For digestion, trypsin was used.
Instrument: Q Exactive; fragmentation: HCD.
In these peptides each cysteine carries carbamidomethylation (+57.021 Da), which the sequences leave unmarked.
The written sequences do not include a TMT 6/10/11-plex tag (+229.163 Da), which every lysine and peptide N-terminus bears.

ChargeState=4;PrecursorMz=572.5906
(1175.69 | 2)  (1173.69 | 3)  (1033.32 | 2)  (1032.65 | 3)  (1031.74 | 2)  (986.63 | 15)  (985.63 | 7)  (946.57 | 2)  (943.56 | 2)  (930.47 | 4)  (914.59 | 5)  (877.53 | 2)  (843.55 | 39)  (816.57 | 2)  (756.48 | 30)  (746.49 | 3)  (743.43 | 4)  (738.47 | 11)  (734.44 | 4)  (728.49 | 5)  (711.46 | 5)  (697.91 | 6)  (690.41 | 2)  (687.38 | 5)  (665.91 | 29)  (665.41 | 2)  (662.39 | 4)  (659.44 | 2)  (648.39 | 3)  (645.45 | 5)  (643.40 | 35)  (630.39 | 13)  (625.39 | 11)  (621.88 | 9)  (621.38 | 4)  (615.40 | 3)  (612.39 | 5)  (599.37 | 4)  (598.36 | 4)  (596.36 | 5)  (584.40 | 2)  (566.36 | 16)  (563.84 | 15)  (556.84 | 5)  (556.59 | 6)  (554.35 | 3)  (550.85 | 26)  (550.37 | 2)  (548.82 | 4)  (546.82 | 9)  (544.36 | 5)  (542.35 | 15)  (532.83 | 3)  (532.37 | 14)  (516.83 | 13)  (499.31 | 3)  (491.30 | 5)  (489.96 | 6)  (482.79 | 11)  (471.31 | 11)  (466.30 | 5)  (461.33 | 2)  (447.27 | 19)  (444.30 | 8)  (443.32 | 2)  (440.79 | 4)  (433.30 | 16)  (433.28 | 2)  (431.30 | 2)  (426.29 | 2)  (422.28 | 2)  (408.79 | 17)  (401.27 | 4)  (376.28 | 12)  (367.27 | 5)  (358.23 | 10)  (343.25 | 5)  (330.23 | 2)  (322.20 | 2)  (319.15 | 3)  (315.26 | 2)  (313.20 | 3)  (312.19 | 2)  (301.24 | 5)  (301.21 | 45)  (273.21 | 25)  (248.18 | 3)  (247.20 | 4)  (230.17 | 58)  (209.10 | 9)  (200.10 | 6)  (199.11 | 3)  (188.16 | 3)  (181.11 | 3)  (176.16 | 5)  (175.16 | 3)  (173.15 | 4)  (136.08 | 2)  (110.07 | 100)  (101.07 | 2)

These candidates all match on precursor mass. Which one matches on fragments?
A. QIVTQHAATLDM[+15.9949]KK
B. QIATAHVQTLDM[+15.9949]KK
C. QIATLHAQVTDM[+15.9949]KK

C - QIATLHAQVTDM[+15.9949]KK. b and y ion matches: 5 for A, 7 for B and 16 for C.

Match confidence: confident, 99%
Explained peaks:
Imm-Q	101.07
Imm-H	110.07
intact tag	230.17
a1	330.23
b1	358.23
y2²⁺	367.27
y1	376.28
y3-CH4SO²⁺	408.79
y3²⁺	440.79
a2	443.32
b6²⁺	447.27
b2	471.31
b7²⁺	482.79
y5-CH4SO²⁺	516.83
b3	542.35
b8²⁺	546.82
y5²⁺	548.82
precursor-CH4SO⁴⁺	556.59
precursor-CH4SO⁴⁺+i	556.84
y6-CH4SO²⁺	566.36
b9²⁺	596.36
y6²⁺	598.36
a4	615.40
b4-H2O	625.39
y7-CH4SO²⁺	630.39
b4	643.40
y7²⁺	662.39
y8-CH4SO²⁺	665.91
y8²⁺	697.91
a5	728.49
b5-H2O	738.47
b5	756.48
y3-CH4SO	816.57
b7-H2O	946.57
b9-H2O	1173.69
Likely also present: APTIVGK, charge 2, m/z 572.38; its peaks: y2 433.30, b3 499.31, y3 532.37, b4 612.39, y4 645.45, b5 711.46, y5 746.49, y6 843.55